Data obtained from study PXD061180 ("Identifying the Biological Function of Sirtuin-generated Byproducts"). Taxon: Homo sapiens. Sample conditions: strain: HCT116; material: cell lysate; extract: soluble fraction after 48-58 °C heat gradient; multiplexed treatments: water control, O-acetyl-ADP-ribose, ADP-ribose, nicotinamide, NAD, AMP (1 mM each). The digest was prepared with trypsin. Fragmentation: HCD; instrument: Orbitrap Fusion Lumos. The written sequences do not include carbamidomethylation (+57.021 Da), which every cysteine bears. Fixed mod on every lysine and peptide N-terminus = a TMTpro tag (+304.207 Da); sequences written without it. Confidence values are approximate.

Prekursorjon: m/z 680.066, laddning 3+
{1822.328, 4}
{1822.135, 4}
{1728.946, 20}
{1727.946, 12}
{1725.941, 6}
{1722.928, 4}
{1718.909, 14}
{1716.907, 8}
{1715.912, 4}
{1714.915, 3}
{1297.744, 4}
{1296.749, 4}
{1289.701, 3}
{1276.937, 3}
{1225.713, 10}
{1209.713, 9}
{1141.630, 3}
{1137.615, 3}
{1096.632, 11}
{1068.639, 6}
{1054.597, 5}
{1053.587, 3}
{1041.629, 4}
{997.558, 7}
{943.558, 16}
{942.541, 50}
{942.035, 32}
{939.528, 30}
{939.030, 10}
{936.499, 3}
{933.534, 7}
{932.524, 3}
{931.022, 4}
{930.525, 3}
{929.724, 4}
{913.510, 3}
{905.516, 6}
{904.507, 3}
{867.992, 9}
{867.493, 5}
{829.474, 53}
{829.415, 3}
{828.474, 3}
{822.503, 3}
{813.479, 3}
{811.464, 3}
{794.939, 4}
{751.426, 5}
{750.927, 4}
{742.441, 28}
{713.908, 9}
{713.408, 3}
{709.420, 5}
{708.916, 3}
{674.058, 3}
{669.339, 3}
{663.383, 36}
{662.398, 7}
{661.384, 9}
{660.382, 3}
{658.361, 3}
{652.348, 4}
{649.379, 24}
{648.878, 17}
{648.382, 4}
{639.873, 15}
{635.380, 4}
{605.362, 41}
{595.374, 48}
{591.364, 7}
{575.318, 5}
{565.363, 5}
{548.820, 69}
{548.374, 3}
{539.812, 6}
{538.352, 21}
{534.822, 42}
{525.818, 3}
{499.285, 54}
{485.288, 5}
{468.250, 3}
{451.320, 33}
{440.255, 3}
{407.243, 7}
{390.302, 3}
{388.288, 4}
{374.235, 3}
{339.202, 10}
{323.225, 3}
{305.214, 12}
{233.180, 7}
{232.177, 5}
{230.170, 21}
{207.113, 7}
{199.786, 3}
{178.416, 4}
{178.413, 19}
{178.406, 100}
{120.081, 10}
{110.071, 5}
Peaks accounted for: 548.82 y7++, 605.36 y8++, 451.32 y1, 649.38 y9++ isotope, 538.35 y2, 648.88 y9++, 639.87 y9-H2O++, 305.21 tag ion, 1096.63 y7, 1209.71 y8, 539.81 y7-H2O++, 751.43 b11++ isotope, 1297.74 y9 isotope, 750.93 b11++, 1296.75 y9, 674.06 precursor-H2O+++, 323.23 b3++, 390.30 a1
Candidate peptides:
#1 IRAN(-17.03)SISRLSDSK (85%)
Formula: C75[13C]14H154N22[15N]4O27
Calculated mass: 2037.1828 Da
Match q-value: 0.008
Protein's organism: Homo sapiens
Observed mass: 2037.176 Da
Order not fixed by the main ion series: I1-A3, S7-D11